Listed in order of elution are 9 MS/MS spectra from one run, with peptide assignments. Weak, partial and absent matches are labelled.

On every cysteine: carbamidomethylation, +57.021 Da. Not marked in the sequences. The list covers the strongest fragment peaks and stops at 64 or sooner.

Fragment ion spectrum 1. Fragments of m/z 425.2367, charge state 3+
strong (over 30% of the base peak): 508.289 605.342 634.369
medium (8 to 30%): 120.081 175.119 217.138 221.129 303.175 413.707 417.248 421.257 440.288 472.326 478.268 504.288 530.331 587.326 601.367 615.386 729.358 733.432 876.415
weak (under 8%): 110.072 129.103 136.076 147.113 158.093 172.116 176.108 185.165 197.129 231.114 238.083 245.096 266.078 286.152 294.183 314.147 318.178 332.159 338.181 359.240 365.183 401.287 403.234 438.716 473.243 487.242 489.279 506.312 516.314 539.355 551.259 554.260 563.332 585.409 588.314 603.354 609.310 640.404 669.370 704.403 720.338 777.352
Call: not identified

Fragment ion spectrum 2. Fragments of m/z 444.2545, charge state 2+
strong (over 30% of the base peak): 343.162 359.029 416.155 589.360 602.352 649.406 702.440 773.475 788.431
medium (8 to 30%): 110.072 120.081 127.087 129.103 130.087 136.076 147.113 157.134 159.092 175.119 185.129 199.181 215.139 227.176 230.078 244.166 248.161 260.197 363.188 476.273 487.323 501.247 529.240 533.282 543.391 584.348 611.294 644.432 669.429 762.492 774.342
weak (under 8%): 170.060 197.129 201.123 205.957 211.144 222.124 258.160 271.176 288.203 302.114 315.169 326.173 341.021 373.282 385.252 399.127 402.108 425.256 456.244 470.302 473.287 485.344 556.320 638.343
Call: VWDNLLK [95%]
Molecular formula: C42H66N10O11; Calculated mass: 886.4913 Da
Interpreted peaks:
y1-H2O: 129.103
y1-NH3: 130.087
y1: 147.113
imm. W: 159.092
y4++: 244.166
a2: 258.160
y2: 260.197
internal DNL: 343.162
y3: 373.282
internal WDN: 416.155
internal DNLL: 456.244
y4-NH3: 470.302
y4: 487.323
internal WDNL: 529.240
y5: 602.352
y6: 788.431
Likely also present: LAILLDTK (2+), giving b2 185.129, y2 248.161, y3 363.188, y4 476.273, y5 589.360, y6 702.440, y7 773.475

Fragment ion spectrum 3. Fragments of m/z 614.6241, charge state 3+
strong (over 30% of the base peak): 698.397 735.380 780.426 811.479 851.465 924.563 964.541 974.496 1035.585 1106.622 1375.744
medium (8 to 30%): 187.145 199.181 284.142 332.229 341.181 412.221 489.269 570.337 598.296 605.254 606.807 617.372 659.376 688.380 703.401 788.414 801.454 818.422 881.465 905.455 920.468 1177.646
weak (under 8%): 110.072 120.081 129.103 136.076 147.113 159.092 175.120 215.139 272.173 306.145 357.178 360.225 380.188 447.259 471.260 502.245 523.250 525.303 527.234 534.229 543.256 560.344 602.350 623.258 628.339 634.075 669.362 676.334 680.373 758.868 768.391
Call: TLM(+15.99)SHYEEAM(+15.99)GLSGRK [50%]
Interpreted peaks:
imm. H: 110.072
y1-H2O: 129.103
imm. Y: 136.076
y1: 147.113
a2: 187.145
b2: 215.139
y4: 447.259
y5: 560.344
y6: 617.372
y8-NH3: 818.422

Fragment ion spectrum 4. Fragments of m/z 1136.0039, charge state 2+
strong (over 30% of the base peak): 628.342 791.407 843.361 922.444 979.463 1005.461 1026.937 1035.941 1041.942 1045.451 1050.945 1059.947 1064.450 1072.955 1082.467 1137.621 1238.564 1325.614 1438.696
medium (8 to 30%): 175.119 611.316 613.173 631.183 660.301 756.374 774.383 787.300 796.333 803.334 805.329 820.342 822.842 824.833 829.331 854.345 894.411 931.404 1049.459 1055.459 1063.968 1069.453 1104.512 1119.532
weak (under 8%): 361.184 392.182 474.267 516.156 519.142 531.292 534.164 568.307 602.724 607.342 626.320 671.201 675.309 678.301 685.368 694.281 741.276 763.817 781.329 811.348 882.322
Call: no reliable match

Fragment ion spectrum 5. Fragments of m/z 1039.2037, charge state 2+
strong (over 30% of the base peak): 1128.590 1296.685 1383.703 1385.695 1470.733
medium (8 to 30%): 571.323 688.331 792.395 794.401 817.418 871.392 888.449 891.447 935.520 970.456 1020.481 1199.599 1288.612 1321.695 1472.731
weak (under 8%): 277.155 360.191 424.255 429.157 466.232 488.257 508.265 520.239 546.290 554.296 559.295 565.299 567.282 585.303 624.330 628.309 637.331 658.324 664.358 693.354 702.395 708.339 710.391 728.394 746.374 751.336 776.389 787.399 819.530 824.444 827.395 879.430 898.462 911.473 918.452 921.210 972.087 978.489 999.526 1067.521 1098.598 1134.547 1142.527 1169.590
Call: unassigned
A peptide near this m/z would explain some peaks: YLLSQSSPAPLTAAEEELR (2+), giving b2 277.155, y4 546.290, y8 918.452, y10 1128.590, y12 1296.685, y13 1383.703

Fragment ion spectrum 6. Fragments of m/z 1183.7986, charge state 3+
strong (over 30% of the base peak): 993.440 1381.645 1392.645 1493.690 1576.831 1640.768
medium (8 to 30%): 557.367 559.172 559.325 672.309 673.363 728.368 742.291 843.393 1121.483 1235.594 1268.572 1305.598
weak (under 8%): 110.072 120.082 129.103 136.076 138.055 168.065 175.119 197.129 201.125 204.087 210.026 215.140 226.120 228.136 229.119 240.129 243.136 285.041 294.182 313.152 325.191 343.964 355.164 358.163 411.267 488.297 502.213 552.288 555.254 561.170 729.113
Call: no peptide assigned

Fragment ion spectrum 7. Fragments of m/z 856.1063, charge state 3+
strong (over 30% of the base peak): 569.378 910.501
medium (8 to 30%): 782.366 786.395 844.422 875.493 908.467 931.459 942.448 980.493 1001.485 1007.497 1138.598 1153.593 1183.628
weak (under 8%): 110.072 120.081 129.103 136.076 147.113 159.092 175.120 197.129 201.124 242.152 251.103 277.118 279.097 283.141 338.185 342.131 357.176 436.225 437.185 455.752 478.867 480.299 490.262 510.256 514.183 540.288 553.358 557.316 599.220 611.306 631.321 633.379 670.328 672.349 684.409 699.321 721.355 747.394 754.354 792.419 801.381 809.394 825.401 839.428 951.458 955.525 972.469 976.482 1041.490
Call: unassigned

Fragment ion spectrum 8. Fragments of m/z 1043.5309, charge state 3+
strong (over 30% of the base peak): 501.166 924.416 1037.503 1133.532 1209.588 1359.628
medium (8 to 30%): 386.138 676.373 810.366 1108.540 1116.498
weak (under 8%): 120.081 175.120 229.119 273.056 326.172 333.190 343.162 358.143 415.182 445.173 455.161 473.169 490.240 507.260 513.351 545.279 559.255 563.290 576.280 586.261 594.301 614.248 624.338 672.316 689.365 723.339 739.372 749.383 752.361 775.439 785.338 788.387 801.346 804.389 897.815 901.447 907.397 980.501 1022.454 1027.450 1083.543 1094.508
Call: not identified
A peptide near this m/z would explain some peaks: AALPSHVVTMLDNFPTNLHPM(+15.99)SQLSAAVTALNSESNFAR (4+), giving y1 175.120, y5 594.301, b7 676.373, y6 723.339, y8 924.416, y9 1037.503, y10 1108.540, y11 1209.588

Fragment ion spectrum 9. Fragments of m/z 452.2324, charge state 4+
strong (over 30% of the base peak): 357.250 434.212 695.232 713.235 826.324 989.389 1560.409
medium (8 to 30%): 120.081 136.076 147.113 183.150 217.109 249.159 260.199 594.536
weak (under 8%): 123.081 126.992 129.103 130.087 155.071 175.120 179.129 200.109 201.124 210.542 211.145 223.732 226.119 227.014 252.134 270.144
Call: none found

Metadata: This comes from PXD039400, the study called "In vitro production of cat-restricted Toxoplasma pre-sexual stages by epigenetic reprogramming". Species in the dataset: Homo sapiens and Toxoplasma gondii RH. Digest: trypsin. Spectra were acquired on Q Exactive HF.